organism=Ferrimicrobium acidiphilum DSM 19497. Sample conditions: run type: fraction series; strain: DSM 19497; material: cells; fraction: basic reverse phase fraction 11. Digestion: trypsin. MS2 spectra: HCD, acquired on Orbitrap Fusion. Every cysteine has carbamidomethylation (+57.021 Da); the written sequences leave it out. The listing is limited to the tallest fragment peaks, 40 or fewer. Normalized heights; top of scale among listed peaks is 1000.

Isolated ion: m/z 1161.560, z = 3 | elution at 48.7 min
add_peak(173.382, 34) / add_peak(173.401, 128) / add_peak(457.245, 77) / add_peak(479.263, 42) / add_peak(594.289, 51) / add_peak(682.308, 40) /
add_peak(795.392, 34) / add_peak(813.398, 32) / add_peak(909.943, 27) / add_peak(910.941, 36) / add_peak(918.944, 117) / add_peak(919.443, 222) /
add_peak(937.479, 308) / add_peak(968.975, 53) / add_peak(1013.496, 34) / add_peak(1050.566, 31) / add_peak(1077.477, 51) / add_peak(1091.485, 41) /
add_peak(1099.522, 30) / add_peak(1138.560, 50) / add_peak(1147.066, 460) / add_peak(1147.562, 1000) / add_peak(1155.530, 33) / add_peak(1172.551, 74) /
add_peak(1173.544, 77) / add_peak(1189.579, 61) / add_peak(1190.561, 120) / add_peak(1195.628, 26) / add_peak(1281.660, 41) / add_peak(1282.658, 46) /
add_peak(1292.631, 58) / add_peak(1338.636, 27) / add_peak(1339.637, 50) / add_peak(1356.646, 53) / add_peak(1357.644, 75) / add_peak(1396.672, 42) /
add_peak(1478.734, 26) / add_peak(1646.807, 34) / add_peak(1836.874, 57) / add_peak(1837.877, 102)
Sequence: EN[+0.9840]DLLNLYDVPPYVPNTQDSGSIPFVDFANK, probability 45% or ENDLLN[+0.9840]LYDVPPYVPNTQDSGSIPFVDFANK, probability 40% or something else, probability 15%
The peaks do not settle the modification site.
Source protein: DUF929 domain-containing protein (FEAC_12650, A0A0D8FV04)
Precursor neutral mass: 3481.658 Da
Fragment annotation (first sequence): y4 at 479.263; y5 at 594.289; y8 at 937.479; y9 at 1050.566; y12 at 1281.660; y13 at 1396.672; y17 at 1836.874; y17 2+ at 918.944; y21 2+ at 1147.066; b7 at 813.398; b9 at 1091.485; b10 at 1190.561; b14 at 1646.807; y17-H2O 2+ at 909.943; y21-NH3 2+ at 1138.560; b6-H2O at 682.308; b7-H2O at 795.392; b10-H2O at 1172.551; b10-NH3 at 1173.544; internal VPPY at 457.245; y17 2+ isotope at 919.443; y21 2+ isotope at 1147.562; y12 isotope at 1282.658; y17 isotope at 1837.877